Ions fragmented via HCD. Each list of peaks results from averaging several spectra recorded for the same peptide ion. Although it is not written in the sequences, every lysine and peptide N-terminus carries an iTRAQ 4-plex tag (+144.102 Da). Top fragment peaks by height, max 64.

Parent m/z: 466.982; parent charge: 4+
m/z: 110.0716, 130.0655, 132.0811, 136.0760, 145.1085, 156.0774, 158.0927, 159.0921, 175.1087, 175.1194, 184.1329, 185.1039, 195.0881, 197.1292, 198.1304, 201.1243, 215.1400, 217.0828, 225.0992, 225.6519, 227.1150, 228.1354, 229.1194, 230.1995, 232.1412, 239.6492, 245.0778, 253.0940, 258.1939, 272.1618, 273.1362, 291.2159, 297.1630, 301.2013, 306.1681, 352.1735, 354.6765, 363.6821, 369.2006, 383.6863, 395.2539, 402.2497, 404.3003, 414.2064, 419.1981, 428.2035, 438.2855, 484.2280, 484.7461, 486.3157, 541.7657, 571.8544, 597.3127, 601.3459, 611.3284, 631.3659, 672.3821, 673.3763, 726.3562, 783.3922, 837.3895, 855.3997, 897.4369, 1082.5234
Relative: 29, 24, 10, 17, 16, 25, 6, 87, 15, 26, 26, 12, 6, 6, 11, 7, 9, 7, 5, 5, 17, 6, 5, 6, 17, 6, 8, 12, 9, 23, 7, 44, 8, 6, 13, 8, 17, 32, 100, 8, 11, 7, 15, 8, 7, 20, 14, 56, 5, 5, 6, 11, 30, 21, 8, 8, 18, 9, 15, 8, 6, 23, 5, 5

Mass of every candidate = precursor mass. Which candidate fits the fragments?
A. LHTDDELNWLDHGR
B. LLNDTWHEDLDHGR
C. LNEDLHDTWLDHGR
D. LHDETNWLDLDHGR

LHTDDELNWLDHGR (A). How many b and y ions does each candidate match? 20 for A, 7 for B, 10 for C and 9 for D.

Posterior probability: 99%
Identified fragments:
Imm-H: 110.07
tag ion: 145.11
y1-NH3: 158.09
Imm-W: 159.09
y1: 175.12
y3^2: 185.10
int HG: 195.09
b2^2: 198.13
int LD-CO: 201.12
int TD: 217.08
int DH-CO: 225.10
int LN: 228.14
int LD: 229.12
a1: 230.20
y2: 232.14
b3-H2O^2: 239.65
int DE: 245.08
int DH: 253.09
b1: 258.19
b4-H2O^2: 297.16
b4^2: 306.17
y3-NH3: 352.17
b5-H2O^2: 354.68
b5^2: 363.68
y3: 369.20
y6-NH3^2: 383.69
b2: 395.25
b6-H2O^2: 419.20
b6^2: 428.20
y4: 484.23
b7^2: 484.75
b8^2: 541.77
y5: 597.31
b4: 611.33
b5: 726.36
y6: 783.39
b6-H2O: 837.39
b6: 855.40
y7: 897.44
b8: 1082.52